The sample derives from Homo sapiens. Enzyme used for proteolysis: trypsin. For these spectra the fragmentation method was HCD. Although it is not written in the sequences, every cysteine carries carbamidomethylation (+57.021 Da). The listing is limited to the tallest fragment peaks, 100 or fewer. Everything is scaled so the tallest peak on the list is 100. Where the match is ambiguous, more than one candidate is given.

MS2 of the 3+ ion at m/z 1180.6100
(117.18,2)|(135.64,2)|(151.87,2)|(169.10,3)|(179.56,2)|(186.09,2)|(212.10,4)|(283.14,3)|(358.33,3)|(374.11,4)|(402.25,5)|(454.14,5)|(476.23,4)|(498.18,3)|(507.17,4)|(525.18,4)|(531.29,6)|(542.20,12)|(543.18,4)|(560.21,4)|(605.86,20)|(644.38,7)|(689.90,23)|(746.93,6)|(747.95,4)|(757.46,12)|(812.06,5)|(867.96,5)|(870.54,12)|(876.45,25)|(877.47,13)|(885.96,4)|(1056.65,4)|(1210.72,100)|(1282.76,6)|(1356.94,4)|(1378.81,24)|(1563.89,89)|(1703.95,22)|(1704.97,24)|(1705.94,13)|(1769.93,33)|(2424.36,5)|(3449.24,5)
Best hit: (ac)-DVLFLKDCVGAEVEKACANPAPGSVILLENLR - 85%
PTMs: acetylation on the N-terminus | Elemental formula: C155H255N41O49S2 | Explained intensity: 59% | Cleavages seen: 10 of 31 | Organism: Homo sapiens | Neutral mass: 3538.808 Da
What each peak is:
| m/z | ion |
|---|---|
| 402.25 | y3 |
| 531.29 | y4 |
| 644.38 | y5 |
| 757.46 | y6 |
| 870.54 | y7 |
| 1056.65 | y9 |
| 1210.72 | y11 |
| 605.86 | y11²⁺ |
| 1378.81 | y13 |
| 689.90 | y13²⁺ |
| 746.93 | y14²⁺ |
| 1563.89 | y15 |
| 169.10 | int PA |
| 186.09 | int AN |
| 212.10 | int NP |
| 283.14 | int ANP |